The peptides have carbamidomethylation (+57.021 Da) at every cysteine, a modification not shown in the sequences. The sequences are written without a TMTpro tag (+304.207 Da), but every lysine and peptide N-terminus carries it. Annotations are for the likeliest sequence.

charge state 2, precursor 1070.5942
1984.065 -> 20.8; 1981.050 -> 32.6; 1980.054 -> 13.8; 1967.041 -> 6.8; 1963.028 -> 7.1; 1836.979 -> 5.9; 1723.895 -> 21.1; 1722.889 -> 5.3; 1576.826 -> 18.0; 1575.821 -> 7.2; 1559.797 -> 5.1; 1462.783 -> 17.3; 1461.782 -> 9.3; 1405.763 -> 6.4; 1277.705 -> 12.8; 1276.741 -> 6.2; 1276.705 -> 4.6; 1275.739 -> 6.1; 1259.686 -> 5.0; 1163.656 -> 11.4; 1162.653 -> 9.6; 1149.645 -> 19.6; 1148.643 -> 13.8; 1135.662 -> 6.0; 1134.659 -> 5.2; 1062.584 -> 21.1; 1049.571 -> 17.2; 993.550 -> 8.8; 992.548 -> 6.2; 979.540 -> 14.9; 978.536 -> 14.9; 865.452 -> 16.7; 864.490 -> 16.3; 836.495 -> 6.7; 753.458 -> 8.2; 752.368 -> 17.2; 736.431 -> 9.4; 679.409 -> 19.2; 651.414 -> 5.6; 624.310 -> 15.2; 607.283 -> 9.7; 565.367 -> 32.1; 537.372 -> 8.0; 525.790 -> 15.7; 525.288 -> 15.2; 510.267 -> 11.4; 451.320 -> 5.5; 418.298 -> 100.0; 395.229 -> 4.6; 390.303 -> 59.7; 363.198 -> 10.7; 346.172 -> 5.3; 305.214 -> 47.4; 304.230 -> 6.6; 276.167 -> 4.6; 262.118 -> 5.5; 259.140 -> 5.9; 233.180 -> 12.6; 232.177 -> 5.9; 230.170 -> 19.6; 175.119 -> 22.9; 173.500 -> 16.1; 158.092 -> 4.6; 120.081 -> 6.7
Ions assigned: 418.298 is b1, 390.303 is a1, 305.214 is whole tag, 565.367 is b2, 175.119 is y1, 1149.645 is y10 M+1, 679.409 is b3, 752.368 is y6, 1049.571 is b7, 865.452 is y7, 864.490 is b5, 624.310 is y5, 979.540 is y8 M+1, 978.536 is y8, 1148.643 is y10, 1163.656 is b8 M+1, 510.267 is y4, 363.198 is y3, 607.283 is y5-NH3, 1162.653 is b8, 736.431 is b4, 1461.782 is y13, 537.372 is a2, 1575.821 is y14, 120.081 is imm(F), 836.495 is a5, 992.548 is b6, 1276.741 is b9 M+1, 1275.739 is b9, 1135.662 is a8 M+1, 259.140 is y2-NH3, 651.414 is a3, 262.118 is int. FN, 1722.889 is y15, 346.172 is y3-NH3, 1134.659 is a8, 158.092 is y1-NH3, 276.167 is y2, 1276.705 is y11
Top candidate: LFNGQQGIIIQNFSTR 99%
Mods: only the fixed ones | Theoretical neutral mass: 2139.1761 Da | Matched intensity: 66% | Cleavages seen: 15 of 15 | Taxon: Rattus norvegicus | Observed mass: 2139.174 Da

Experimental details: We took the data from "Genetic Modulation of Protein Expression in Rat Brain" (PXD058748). Species: Rattus norvegicus. Conditions of this sample: material: whole brain. The protease here was trypsin. Acquisition details: instrument Orbitrap Fusion, fragmentation HCD.